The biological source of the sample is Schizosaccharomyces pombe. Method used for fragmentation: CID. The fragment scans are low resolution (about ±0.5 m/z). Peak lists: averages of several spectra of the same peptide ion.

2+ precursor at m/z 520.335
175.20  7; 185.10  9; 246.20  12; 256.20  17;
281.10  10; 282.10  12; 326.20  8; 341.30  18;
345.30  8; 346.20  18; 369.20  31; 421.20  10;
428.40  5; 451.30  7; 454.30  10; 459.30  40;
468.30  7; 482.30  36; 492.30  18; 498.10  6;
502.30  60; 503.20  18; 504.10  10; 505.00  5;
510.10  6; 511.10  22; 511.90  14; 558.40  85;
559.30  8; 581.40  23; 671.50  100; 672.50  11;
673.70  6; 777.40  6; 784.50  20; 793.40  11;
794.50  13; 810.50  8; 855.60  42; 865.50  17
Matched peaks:
y1: 175.20
b2: 185.10
y2: 246.20
b3: 256.20
a4: 341.30
y3: 345.30
b4: 369.20
y8++: 428.40
y4: 459.30
b5: 482.30
y5: 558.40
y5 13C: 559.30
b6: 581.40
y6: 671.50
y6 13C: 672.50
b8-NH3: 777.40
y7: 784.50
b8: 794.50
y8: 855.60
b9: 865.50
Candidates, best first:
* IAAILVNVAR (confidence 99%)
Modifications: none; Theoretical neutral mass: 1038.6550 Da; Share of listed intensity explained: 66%; Bond coverage: 8 of 9; Protein: Uncharacterized protein C1F12.04c (SPAC1F12.04c, Q10346); Position in protein: 20-29; Order not shown by the fragments: I1-A2